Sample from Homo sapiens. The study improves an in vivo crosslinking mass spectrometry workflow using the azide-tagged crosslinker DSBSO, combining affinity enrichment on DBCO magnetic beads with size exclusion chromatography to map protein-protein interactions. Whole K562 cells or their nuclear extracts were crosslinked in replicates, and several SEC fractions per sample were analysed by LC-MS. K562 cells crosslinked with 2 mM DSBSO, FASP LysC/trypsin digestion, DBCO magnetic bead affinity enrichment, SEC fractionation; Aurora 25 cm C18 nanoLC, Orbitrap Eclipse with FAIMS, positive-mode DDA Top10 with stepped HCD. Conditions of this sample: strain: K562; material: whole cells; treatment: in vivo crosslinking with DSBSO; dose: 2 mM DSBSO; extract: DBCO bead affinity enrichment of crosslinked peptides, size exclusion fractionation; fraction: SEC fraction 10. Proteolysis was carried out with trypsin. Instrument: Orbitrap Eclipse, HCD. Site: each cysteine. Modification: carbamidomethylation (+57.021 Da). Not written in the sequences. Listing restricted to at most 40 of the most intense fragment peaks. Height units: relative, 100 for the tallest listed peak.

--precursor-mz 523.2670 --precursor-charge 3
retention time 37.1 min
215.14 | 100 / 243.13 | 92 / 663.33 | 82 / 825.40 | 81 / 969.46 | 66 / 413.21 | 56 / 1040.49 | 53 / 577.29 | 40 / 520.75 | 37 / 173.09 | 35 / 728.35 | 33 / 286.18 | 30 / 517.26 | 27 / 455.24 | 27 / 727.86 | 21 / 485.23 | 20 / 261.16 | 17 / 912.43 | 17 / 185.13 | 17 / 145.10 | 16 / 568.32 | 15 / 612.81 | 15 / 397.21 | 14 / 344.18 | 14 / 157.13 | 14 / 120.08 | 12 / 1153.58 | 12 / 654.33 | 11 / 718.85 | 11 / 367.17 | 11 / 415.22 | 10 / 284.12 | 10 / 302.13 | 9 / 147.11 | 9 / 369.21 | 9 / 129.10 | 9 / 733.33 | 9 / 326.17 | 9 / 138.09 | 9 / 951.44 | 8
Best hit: IETALAGSPCLGHNK
Confidence in the match: 99%
Monoisotopic mass: 1566.7824 Da
Share of listed intensity explained: 95%
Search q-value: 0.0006
Protein: Unconventional myosin-XIX (MYO19, Q96H55)
Residues: 506-520
Taxon: Homo sapiens
Measured neutral mass: 1566.779 Da
Order not fixed by the main ion series: G12-H13
Fragment matches:
- 129.10: y1-H2O
- 145.10: int TA-CO
- 147.11: y1
- 157.13: int AL-CO
- 173.09: int TA
- 185.13: int AL
- 215.14: a2
- 243.13: b2
- 261.16: y2
- 284.12: int ETA-H2O
- 286.18: int TAL
- 302.13: int ETA
- 326.17: b3-H2O
- 344.18: b3
- 397.21: b4-H2O
- 413.21: y7++
- 415.22: b4
- 455.24: y4
- 485.23: y9++
- 517.26: prec-H2O+++
- 520.75: y10++
- 568.32: y5
- 577.29: y11++
- 612.81: y12++
- 654.33: b13++
- 663.33: y13++
- 718.85: y14-H2O++
- 727.86: y14++
- 728.35: y6
- 825.40: y7
- 912.43: y8
- 951.44: y9-H2O
- 969.46: y9
- 1040.49: y10
- 1153.58: y11